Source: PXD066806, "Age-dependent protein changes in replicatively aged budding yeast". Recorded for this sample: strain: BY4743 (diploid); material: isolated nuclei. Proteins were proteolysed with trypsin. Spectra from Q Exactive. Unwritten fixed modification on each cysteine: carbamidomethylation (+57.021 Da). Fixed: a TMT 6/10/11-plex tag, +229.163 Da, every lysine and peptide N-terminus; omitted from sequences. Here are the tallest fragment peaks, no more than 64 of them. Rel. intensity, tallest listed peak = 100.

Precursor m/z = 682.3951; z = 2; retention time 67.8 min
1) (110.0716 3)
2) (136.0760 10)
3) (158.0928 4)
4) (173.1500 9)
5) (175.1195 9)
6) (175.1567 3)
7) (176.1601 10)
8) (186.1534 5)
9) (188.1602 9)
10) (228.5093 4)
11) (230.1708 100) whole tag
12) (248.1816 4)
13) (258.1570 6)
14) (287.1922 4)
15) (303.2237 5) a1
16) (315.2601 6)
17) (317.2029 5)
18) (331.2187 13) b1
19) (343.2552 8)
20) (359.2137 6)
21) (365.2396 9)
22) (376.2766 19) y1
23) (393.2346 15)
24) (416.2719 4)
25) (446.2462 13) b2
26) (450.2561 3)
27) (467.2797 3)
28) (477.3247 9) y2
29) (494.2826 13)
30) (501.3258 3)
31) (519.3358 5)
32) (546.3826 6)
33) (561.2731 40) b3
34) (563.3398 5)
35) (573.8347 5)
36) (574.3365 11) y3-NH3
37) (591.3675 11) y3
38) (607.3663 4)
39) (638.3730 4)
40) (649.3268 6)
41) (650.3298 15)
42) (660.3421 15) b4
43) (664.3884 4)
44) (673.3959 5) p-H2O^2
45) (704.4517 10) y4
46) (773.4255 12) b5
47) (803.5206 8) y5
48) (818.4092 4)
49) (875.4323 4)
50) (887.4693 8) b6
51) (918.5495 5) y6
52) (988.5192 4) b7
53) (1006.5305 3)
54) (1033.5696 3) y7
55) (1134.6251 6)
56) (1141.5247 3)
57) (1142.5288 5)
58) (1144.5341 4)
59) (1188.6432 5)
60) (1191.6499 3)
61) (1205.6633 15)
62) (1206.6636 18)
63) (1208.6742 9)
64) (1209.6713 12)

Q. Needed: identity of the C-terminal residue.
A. Lysine [K].

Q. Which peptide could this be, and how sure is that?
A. TDDVLNTK - 99%

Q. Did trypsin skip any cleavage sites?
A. Missed cleavages: none.